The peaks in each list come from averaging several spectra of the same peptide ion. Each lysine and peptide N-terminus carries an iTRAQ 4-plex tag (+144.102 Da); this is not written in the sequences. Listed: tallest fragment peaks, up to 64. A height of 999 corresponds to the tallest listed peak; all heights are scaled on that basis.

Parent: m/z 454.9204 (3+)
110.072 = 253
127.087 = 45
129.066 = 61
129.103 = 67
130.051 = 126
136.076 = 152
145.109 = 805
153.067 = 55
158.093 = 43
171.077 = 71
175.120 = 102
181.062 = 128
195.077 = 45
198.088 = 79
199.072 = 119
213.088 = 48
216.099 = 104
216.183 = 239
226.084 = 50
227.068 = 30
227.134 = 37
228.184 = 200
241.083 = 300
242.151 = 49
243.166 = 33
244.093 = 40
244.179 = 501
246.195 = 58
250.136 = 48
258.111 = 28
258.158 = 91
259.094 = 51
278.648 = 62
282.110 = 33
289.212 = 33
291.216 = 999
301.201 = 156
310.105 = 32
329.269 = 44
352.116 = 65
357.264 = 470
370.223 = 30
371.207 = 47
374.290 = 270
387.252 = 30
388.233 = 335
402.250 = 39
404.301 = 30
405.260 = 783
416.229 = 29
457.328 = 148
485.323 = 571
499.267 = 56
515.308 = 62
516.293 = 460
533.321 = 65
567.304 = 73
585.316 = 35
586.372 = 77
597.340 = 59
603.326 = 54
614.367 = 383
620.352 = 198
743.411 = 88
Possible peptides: {"VLQEESQNK": "99%"}
Chemical formula: C52[13C]6H99N15[15N]2O20 | Theoretical neutral mass: 1361.7394 Da | Backbone bonds with an ion: 8 of 8
Annotated peaks: 291.22 y1 +K, 405.26 y2 +N, 533.32 y3 +Q, 620.35 y4 +S, 244.18 b1 +V, 357.26 b2 +L, 485.32 b3 +Q, 614.37 b4 +E, 743.41 b5 +E, 387.25 y2-18, 388.23 y2-17, 515.31 y3-18, 516.29 y3-17, 603.33 y4-17, 597.34 b4-17, 216.18 a1, 329.27 a2, 457.33 a3, 586.37 a4, 198.09 int. SQ-18, 216.10 int. SQ, 241.08 int. EE-18, 242.15 int. LQ, 258.11 int. QE, 259.09 int. EE, 145.11 tag ion

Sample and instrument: The biological material was derived from Plasmodium falciparum. Fragmented using HCD.